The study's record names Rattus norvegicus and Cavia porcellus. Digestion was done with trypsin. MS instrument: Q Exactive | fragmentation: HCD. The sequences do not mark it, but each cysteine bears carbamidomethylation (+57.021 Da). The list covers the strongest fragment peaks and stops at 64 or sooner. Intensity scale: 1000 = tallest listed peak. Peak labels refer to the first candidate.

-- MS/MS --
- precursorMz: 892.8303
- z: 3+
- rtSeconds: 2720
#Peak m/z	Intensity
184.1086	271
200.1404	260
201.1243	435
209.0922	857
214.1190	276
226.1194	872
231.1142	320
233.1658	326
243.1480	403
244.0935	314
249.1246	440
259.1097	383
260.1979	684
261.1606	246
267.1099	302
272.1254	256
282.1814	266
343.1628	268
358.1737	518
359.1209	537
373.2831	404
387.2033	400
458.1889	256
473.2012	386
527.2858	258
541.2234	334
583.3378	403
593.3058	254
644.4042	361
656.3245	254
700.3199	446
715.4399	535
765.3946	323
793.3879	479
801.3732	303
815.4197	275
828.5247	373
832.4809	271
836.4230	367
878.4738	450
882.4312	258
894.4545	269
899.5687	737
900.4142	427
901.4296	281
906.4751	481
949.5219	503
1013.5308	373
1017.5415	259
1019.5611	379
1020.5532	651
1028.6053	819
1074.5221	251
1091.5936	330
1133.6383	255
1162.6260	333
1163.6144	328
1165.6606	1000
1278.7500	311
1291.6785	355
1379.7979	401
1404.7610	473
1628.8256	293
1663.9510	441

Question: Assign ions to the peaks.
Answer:
  260.1979 y2
  373.2831 y3
  644.4042 y6
  715.4399 y7
  828.5247 y8
  899.5687 y9
  1028.6053 y10
  1165.6606 y11
  583.3378 y11 2+
  1278.7500 y12
  1379.7979 y13
  1663.9510 y17
  832.4809 y17 2+
  243.1480 b2
  358.1737 b3
  473.2012 b4
  801.3732 b7
  1013.5308 b9
  226.1194 b2-NH3
  882.4312 b8-H2O
  201.1243 int. VT
  214.1190 int. AAA
  244.0935 int. DQ
  267.1099 int. HE
  272.1254 int. AAE
  343.1628 int. DQV
  359.1209 int. DDQ
  458.1889 int. DDQV

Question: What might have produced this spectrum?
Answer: NKDDQVTVIGAGVTLHEALAAAELLK (confident, 99%)

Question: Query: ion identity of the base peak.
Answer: The signal at m/z 1165.6606 corresponds to y11, namely the last 11 residues (HEALAAAELLK), charge 1+.

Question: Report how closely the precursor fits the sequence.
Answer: Calculated m/z: 892.8237; error: +7.3 ppm.